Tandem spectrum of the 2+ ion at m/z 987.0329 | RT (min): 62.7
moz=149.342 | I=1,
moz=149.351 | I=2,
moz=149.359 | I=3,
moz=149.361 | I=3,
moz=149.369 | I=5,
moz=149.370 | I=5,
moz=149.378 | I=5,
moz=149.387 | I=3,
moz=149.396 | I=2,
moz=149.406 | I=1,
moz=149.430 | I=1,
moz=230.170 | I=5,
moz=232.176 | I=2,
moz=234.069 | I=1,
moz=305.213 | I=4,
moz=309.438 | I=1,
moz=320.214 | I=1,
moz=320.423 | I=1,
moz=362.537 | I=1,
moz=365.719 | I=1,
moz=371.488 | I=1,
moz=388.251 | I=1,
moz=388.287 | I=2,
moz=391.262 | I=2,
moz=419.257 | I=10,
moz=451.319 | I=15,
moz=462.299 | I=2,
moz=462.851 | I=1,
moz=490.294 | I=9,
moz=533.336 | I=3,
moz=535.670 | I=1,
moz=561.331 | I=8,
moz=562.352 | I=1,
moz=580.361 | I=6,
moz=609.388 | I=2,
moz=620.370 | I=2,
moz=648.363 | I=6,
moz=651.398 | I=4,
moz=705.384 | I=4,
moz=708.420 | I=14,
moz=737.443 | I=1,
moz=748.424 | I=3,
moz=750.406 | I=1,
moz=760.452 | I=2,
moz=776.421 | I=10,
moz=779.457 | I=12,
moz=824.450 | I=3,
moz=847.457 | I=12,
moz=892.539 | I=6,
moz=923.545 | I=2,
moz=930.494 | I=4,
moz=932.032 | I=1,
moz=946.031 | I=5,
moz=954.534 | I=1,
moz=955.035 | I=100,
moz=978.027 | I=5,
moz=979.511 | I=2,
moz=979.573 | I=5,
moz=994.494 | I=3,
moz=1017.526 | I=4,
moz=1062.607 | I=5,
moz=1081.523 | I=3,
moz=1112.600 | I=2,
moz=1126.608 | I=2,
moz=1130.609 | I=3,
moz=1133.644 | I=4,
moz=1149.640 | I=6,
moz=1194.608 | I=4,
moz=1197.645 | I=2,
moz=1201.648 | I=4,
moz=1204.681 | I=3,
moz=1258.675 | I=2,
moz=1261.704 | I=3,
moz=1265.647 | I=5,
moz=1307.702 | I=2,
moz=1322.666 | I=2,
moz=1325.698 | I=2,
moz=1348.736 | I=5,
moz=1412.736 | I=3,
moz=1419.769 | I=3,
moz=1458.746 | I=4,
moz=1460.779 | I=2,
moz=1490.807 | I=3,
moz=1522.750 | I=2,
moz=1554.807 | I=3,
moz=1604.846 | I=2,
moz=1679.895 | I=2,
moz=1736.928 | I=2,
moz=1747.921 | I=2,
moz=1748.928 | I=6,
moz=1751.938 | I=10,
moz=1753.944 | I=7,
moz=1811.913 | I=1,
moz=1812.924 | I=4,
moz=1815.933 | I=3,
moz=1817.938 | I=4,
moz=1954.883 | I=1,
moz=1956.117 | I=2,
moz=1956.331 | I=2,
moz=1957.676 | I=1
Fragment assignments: intact tag 305.213; a1 391.262; b1 419.257; y1 451.319; a2 462.299; b2 490.294; a3 533.336; b3 561.331; y2-18 562.352; y2 580.361; a4 620.370; b4 648.363; y3 651.398; b5 705.384; y4 708.420; a6 748.424; b6 776.421; y5 779.457; b7 847.457; y6 892.539; b8-64 930.494; p-64^2+ 955.035; p-18^2+ 978.027; y7 979.573; b8 994.494; b9-64 1017.526; y8-64 1062.607; b9 1081.523; y8 1126.608; b10-64 1130.609; y9-64 1133.644; b10 1194.608; y9 1197.645; b11-64 1201.648; y10-64 1204.681; b12-64 1258.675; y11-64 1261.704; b11 1265.647; y11-18 1307.702; b12 1322.666; y11 1325.698; y12-64 1348.736; y12 1412.736; y13-64 1419.769; b14-64 1458.746; y14-64 1490.807; b14 1522.750; y14 1554.807
ID: [+304.2071]-NAASGAAM[+15.9949]SLAGAEK[+304.2071]
Reliability: 99%
Also possible: none
Modifications: a TMTpro tag on the N-terminus, oxidation on M8 and a TMTpro tag on K15; Intensity explained: 71%; Backbone bonds with an ion: 14 of 14; Order not fixed by the main ion series: none

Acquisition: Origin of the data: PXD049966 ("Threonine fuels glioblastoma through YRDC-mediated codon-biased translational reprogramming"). Sample species: Homo sapiens. Cell pellets lysed in NP-40 buffer with protease and phosphatase inhibitors; 50 µg protein trypsin-digested, TMTpro labelled, fractionated, and analysed on an Orbitrap Fusion Lumos with MS2 acquisition. The digest was prepared with trypsin. Precursors were fragmented using HCD; instrument: Orbitrap Fusion Lumos.